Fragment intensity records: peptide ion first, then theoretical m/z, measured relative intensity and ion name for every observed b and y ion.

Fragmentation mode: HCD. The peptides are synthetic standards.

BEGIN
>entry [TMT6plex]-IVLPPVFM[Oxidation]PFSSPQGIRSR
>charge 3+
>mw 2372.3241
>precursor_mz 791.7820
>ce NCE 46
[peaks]
  175.12 5 <y1>
  262.15 4 <y2>
  343.25 42 <b1>
  407.24 5 <y7++>
  442.32 61 <b2>
  450.75 3 <y8++>
  494.27 2 <y9++>
  555.41 100 <b3>
  588.36 1 <y5>
  616.33 4 <y11++>
  652.46 4 <b4>
  813.47 3 <y7>
  848.58 5 <b6>
  987.53 2 <y9>
  1231.65 1 <y11>
END

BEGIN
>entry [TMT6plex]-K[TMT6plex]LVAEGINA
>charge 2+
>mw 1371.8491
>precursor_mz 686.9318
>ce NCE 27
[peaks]
  204.10 19 <y2>
  317.18 2 <y3>
  374.20 3 <y4>
  435.81 10 <b4++>
  500.33 32 <b5++>
  503.25 3 <y5>
  528.84 47 <b6++>
  574.28 3 <y6>
  585.39 100 <b7++>
  587.43 5 <b1>
  642.41 81 <b8++>
  700.51 3 <b2>
  799.58 7 <b3>
  870.62 7 <b4>
  999.66 5 <b5>
  1056.68 7 <b6>
  1169.77 11 <b7>
END

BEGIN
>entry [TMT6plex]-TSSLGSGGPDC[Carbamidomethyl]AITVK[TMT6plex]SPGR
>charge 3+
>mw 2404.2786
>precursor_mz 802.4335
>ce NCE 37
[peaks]
  175.12 22 <y1>
  329.19 32 <y3>
  331.22 21 <b1>
  416.23 24 <y4>
  418.25 14 <b2>
  436.78 9 <y6++>
  487.30 9 <y7++>
  505.28 24 <b3>
  543.85 13 <y8++>
  579.36 10 <y9++>
  618.37 33 <b4>
  659.38 100 <y10++>
  675.39 23 <b5>
  762.42 23 <b6>
  765.42 19 <y12++>
  773.48 19 <y5>
  793.93 21 <y13++>
  819.44 26 <b7>
  822.44 15 <y14++>
  872.55 8 <y6>
  876.46 49 <b8>
  894.47 23 <y16++>
  951.01 12 <y17++>
  973.60 40 <y7>
  994.53 9 <y18++>
  995.54 12 <b16++>
  1038.04 17 <y19++>
  1039.05 10 <b17++>
  1086.68 18 <y8>
  1088.54 48 <b10>
  1116.09 21 <b19++>
  1248.57 8 <b11>
END

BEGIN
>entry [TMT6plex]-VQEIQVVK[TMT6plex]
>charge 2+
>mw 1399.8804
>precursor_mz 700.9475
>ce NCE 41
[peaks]
  329.24 64 <b1>
  376.28 82 <y1>
  457.30 48 <b2>
  475.34 53 <y2>
  574.41 34 <y3>
  586.34 100 <b3>
  699.42 50 <b4>
  702.47 36 <y4>
  815.56 21 <y5>
  827.48 85 <b5>
  926.55 41 <b6>
  944.60 12 <y6>
  1025.62 18 <b7>
  1072.66 21 <y7>
END

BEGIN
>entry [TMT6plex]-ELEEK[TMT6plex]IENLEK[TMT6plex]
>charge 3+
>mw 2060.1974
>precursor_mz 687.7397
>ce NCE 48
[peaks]
  359.21 100 <b1>
  376.28 58 <y1>
  472.30 33 <b2>
  505.32 25 <y2>
  544.32 19 <b5++>
  600.87 5 <b6++>
  601.34 42 <b3>
  618.40 13 <y3>
  665.39 7 <b7++>
  722.41 9 <b8++>
  730.38 32 <b4>
  732.45 13 <y4>
  843.47 6 <b10++>
  861.49 10 <y5>
  974.57 4 <y6>
  1087.64 2 <b5>
END

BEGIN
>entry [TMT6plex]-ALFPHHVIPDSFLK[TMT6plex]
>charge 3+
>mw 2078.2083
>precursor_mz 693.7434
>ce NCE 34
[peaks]
  301.21 3 <b1>
  376.28 17 <y1>
  398.24 16 <b5++>
  414.29 6 <b2>
  466.77 100 <b6++>
  468.27 5 <y6++>
  489.36 9 <y2>
  516.30 93 <b7++>
  524.82 3 <y7++>
  561.36 22 <b3>
  572.85 37 <b8++>
  636.43 4 <y3>
  642.88 4 <y9++>
  658.41 4 <b4>
  678.88 2 <b10++>
  723.46 21 <y4>
  795.47 63 <b5>
  838.49 6 <y5>
  932.53 2 <b6>
  935.54 89 <y6>
  1031.60 2 <b7>
  1048.62 23 <y7>
  1144.68 1 <b8>
  1147.69 8 <y8>
END

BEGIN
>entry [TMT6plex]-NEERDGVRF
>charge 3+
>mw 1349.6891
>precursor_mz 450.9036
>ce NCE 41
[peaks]
  166.09 14 <y1>
  322.19 14 <y2>
  344.21 93 <b1>
  375.21 9 <y6++>
  379.70 12 <b4++>
  421.26 6 <y3>
  437.22 32 <b5++>
  439.73 16 <y7++>
  465.73 44 <b6++>
  473.26 100 <b2>
  478.28 76 <y4>
  504.25 10 <y8++>
  593.30 35 <y5>
  602.30 38 <b3>
END

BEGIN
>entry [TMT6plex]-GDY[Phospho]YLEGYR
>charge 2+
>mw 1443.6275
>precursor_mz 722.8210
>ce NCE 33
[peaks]
  175.12 54 <y1>
  287.19 10 <b1>
  338.18 12 <y2>
  395.20 100 <y3>
  402.22 43 <b2>
  524.25 14 <y4>
  637.33 6 <y5>
  645.25 12 <b3>
  800.39 4 <y6>
  808.31 26 <b4>
  921.40 26 <b5>
  1043.42 16 <y7>
  1050.44 43 <b6>
  1107.46 17 <b7>
  1158.45 4 <y8>
  1270.52 14 <b8>
END

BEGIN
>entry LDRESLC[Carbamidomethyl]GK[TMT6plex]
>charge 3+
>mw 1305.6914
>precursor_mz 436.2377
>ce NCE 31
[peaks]
  217.15 3 <y2++>
  297.17 16 <y3++>
  301.15 2 <b5++>
  357.69 1 <b6++>
  376.28 29 <y1>
  385.22 3 <b3>
  433.30 100 <y2>
  514.26 4 <b4>
  539.80 7 <y7++>
  593.33 51 <y3>
  597.31 21 <y8++>
  601.29 41 <b5>
  706.41 1 <y4>
  714.38 36 <b6>
END